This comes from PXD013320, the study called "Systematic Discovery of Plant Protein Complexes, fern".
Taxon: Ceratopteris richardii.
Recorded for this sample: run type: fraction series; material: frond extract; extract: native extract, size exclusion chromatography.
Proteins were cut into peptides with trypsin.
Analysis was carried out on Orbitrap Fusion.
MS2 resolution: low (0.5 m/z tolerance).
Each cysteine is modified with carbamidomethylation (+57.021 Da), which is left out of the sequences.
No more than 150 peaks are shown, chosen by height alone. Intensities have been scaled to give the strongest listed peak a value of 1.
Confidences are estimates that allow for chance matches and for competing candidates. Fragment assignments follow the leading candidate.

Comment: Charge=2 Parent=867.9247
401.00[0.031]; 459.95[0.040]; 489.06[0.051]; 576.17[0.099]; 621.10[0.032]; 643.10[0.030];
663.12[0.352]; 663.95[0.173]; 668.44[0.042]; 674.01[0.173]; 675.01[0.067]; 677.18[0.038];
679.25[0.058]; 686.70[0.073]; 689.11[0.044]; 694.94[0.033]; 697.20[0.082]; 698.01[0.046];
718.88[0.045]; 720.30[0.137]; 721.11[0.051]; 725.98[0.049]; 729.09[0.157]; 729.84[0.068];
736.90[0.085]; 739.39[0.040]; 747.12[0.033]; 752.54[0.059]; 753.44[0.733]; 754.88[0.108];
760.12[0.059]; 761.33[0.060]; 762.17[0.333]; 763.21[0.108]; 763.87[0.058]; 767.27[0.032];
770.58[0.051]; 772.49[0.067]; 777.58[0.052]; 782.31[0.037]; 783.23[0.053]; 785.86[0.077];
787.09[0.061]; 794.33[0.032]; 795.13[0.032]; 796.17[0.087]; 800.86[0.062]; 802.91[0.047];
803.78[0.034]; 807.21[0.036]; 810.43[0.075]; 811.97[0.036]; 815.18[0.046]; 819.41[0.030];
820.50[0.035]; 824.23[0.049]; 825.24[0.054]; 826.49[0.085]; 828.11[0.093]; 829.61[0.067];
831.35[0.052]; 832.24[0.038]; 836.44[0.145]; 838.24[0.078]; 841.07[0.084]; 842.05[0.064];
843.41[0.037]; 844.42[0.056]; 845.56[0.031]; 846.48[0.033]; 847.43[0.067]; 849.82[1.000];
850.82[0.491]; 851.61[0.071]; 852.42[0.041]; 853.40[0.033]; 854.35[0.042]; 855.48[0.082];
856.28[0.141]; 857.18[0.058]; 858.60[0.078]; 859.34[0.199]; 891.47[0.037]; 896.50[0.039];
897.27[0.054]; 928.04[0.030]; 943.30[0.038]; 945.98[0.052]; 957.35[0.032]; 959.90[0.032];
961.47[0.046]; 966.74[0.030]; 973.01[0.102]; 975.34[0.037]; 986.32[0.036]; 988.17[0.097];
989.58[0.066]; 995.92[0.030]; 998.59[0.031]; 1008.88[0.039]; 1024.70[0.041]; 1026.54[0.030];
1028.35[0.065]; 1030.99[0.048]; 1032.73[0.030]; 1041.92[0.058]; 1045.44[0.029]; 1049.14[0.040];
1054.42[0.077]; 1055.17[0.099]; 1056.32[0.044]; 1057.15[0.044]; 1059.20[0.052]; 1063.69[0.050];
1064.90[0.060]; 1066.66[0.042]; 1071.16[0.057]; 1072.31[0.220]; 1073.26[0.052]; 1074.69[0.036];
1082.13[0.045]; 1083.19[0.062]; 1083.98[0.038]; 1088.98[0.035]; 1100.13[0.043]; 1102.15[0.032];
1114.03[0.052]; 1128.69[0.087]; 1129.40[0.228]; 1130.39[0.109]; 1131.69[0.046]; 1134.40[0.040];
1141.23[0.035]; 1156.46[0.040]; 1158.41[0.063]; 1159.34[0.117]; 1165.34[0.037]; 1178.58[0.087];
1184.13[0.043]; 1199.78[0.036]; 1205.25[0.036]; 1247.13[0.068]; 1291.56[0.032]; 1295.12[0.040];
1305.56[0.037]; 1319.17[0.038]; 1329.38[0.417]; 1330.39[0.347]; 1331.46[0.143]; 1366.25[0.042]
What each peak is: 489.06 -> y3, 576.17 -> y4, 663.12 -> y5, 663.95 -> y5 isotope, 720.30 -> y12-H2O++, 729.09 -> b6-H2O, 747.12 -> b6, 762.17 -> y6, 763.21 -> y6 isotope, 988.17 -> y8, 1055.17 -> b9-NH3, 1056.32 -> b9-NH3 isotope, 1072.31 -> b9, 1073.26 -> b9 isotope, 1159.34 -> b10, 1329.38 -> y11, 1330.39 -> y11 isotope
Putative peptide: YNQPDELIVSSWQR, 0.95
PTMs: none; Molecular formula: C77H115N21O25; Calculated mass: 1733.8373 Da; Mass error: -1.4 ppm; Share of listed intensity explained: 23%; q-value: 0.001; From protein: GST C-terminal domain-containing protein (KP509_38G065900, A0A8T2Q5U4); Location: 231-244; Measured neutral mass: 1733.835 Da; Order not fixed by the main ion series: Y1-Q3, P4-E6, W12-R14